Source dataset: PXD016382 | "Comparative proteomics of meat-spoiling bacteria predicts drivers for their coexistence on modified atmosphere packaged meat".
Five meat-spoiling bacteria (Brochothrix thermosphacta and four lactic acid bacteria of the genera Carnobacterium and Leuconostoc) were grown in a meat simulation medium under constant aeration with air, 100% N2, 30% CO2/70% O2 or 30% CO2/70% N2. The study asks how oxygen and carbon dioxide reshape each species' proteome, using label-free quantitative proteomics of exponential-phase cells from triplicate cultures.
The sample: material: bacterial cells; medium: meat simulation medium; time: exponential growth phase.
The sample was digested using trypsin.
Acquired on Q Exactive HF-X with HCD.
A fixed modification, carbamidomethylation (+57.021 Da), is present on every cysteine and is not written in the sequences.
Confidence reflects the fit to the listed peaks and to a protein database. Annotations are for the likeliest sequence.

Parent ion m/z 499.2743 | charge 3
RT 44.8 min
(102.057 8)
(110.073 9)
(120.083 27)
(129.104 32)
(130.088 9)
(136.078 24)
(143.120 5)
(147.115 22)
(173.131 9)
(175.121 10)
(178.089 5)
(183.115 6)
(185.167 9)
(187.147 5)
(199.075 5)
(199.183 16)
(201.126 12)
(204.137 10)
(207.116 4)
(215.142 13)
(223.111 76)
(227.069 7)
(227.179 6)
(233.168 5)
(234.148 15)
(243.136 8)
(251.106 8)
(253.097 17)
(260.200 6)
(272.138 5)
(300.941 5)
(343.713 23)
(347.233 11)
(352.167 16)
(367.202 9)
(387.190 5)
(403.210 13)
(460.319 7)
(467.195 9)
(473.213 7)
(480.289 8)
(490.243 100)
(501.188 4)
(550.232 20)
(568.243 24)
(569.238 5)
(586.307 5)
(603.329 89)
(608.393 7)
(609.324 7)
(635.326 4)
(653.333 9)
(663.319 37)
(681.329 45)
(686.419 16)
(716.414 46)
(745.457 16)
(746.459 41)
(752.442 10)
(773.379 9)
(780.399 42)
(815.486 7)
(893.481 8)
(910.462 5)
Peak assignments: y1 +R = 175.121, y3 +NN = 403.210, y4 +S = 490.243, y5 +I = 603.329, y6 +I = 716.414, y7 +V = 815.486, b2 +DH = 253.097, b3 +V = 352.167, b4 +D = 467.195, b5 +T = 568.243, b6 +L = 681.329, b7 +V = 780.399, b8 +I = 893.481, y2-NH3 = 272.138, y4-NH3 = 473.213, y5-NH3 = 586.307, b5-H2O = 550.232, b6-H2O = 663.319, a6 = 653.333, IS-CO internal = 173.131, IS-H2O internal = 183.115, TL-CO internal = 187.147, II-CO internal = 199.183, IS internal = 201.126, TL internal = 215.142, II internal = 227.179, imm(H) = 110.073
Plausible peptides:
* DHVDTLVIISNNR, probability 0.99
Calculated mass: 1494.7791 Da
Intensity explained: 55%
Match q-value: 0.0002
Measured neutral mass: 1494.801 Da
Order not shown by the fragments: D1-H2